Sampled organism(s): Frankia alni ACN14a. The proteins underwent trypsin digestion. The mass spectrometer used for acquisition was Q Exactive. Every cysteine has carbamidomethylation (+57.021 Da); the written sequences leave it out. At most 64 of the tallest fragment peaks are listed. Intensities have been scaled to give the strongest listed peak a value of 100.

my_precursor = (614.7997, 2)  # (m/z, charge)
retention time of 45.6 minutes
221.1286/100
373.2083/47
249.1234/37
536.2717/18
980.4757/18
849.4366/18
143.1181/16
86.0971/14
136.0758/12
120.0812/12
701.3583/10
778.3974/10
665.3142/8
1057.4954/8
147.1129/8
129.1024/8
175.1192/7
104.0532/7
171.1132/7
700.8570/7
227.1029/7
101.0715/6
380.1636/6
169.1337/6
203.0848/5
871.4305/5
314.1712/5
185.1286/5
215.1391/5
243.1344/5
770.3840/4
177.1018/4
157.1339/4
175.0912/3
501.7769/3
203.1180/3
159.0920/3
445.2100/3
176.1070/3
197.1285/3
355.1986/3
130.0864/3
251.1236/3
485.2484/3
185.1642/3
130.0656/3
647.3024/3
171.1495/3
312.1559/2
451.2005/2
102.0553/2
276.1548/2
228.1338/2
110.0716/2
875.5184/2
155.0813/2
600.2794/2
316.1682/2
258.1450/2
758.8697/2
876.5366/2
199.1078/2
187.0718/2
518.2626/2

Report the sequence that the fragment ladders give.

The neutral mass is 1227.585 Da for the 2+ precursor at m/z 614.7997.

For the y series, read from the C-terminus and start from water plus a proton (19.018):
y1 147.1129: +128.0951 = K
y2 276.1548: +129.0419 = E
y3 373.2083: +97.0535 = P
y4 536.2717: +163.0634 = Y
y5 665.3142: +129.0425 = E
y6 778.3974: +113.0832 = L/I
y7 849.4366: +71.0392 = A
y8 980.4757: +131.0391 = M
The last y ion falls 248.12 short of MH+, which corresponds to a gap, perhaps F + T

From the N-terminus, the b series, with one proton (1.007) as its origin:
b2 249.1234: +248.1161 = a gap, perhaps F + T
b3 380.1636: +131.0402 = M
b4 451.2005: +71.0369 = A

That gives <gap 248.1161>MALEYPEK; these steps do not settle the rest. Mass does not tell L from I, so L stands for either.

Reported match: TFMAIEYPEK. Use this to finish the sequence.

TF weighs 248.116, for the gap of 248.1161.
Total: 1227.585 Da calculated, 1227.585 Da from the precursor.

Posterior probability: 99%
Peak identities:
- 147.1129: y1
- 276.1548: y2
- 373.2083: y3
- 536.2717: y4
- 665.3142: y5
- 778.3974: y6
- 849.4366: y7
- 980.4757: y8
- 249.1234: b2
- 380.1636: b3
- 451.2005: b4
- 129.1024: y1-H2O
- 130.0864: y1-NH3
- 258.1450: y2-H2O
- 355.1986: y3-H2O
- 518.2626: y4-H2O
- 647.3024: y5-H2O
- 221.1286: a2
- 157.1339: int AI-CO
- 175.0912: int MA-CO
- 185.1286: int AI
- 199.1078: int PE-CO
- 203.0848: int MA
- 215.1391: int IE-CO
- 227.1029: int PE
- 243.1344: int IE
- 314.1712: int AIE
- 316.1682: int MAI
- 445.2100: int MAIE
- 86.0971: Imm-L/I
- 102.0553: Imm-E
- 104.0532: Imm-M
- 120.0812: Imm-F
- 136.0758: Imm-Y
Likely interfering peptide: AVGETGLDYFR (2+, m/z 614.30): b2 171.1132, y1 175.1192, b3 228.1338, y3 485.2484, y4 600.2794, y6 770.3840, y7 871.4305, y9 1057.4954